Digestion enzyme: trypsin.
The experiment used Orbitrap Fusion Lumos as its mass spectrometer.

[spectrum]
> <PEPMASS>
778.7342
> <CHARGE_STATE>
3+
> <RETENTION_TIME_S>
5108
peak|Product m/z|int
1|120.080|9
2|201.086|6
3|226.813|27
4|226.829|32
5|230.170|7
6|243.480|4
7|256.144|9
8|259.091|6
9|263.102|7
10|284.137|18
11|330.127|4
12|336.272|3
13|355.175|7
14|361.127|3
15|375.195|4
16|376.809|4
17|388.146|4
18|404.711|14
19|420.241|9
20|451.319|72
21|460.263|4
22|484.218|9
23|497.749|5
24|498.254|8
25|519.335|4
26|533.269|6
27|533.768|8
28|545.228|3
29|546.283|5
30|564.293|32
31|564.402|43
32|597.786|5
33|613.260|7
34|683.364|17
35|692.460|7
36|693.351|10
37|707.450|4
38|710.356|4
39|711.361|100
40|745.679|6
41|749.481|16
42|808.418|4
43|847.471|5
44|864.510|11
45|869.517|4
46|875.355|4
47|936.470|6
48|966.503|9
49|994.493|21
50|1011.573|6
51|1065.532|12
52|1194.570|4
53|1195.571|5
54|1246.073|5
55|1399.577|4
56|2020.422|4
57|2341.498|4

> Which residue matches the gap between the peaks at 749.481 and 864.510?
The separation is 115.029, consistent with aspartate (D) at residue mass 115.027.

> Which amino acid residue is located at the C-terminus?
Lysine (K).

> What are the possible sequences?
[TMTpro]-DGSFPWAEEFDGQIK[TMTpro]
Est. probability: 99%

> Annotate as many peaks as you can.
{"b4+": 711.361, "y1+": 451.319, "y2+": 564.402, "b3+": 564.293, "b6+": 994.493, "int PW": 284.137, "a4+": 683.364, "y4+": 749.481, "b7+": 1065.532, "y5+": 864.510, "b4-H2O+": 693.351, "b1+": 420.241, "a6+": 966.503, "imm F": 120.080, "int PW-CO": 256.144, "int PWAE": 484.218, "int FD": 263.102, "int PWAEE": 613.260, "y3+": 692.460, "int PWA": 355.175, "int AE": 201.086, "int EE": 259.091, "y6+": 1011.573, "b3-H2O+": 546.283, "b8+ M+1": 1195.571, "b8+": 1194.570, "b5+": 808.418, "int AEE": 330.127}